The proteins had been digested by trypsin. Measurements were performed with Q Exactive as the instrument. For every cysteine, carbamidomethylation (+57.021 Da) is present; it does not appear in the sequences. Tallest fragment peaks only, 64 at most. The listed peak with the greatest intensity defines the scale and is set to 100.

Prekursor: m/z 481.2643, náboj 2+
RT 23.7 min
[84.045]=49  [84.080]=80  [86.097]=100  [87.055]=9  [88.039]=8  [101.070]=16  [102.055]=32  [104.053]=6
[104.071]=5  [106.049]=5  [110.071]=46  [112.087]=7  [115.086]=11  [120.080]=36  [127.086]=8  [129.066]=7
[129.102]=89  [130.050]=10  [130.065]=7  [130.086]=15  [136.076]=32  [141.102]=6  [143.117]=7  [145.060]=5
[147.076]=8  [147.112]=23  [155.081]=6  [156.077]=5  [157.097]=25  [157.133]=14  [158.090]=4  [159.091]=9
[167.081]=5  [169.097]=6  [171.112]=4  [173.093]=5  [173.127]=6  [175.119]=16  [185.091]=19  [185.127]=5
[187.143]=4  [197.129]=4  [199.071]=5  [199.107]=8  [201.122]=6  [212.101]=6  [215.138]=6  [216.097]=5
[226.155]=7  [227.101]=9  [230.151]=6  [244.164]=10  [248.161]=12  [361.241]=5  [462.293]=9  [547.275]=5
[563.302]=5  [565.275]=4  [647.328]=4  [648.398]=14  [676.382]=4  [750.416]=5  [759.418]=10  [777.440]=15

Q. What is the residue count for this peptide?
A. The peptide is 9 residues long.

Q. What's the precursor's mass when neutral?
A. 960.514 Da, from (m/z − 1.00728) × 2.

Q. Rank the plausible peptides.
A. SPESVTLTK
Match confidence: 99%

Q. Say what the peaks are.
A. 86.10 is L/I immonium | 129.10 is y(1)-H2O | 84.08 is K-NH3 immonium | 84.05 is E-H2O immonium | 102.06 is E immonium | 157.10 is a(2) | 147.11 is y(1) | 185.09 is b(2) | 130.09 is y(1)-NH3 | 777.44 is y(7) | 648.40 is y(6) | 248.16 is y(2) | 759.42 is y(7)-H2O | 462.29 is y(4) | 230.15 is y(2)-H2O | 361.24 is y(3) | 167.08 is b(2)-H2O

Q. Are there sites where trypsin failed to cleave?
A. It has none.

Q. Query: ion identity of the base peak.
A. Peak at m/z 86.097, assigned L/I immonium: the immonium ion of leucine or isoleucine.

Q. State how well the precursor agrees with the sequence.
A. The calculated value is m/z 481.2637, and the resulting error is +1.3 ppm.

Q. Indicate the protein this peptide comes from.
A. DNA ligase 1 (Lig1, P37913), residues 188 to 196.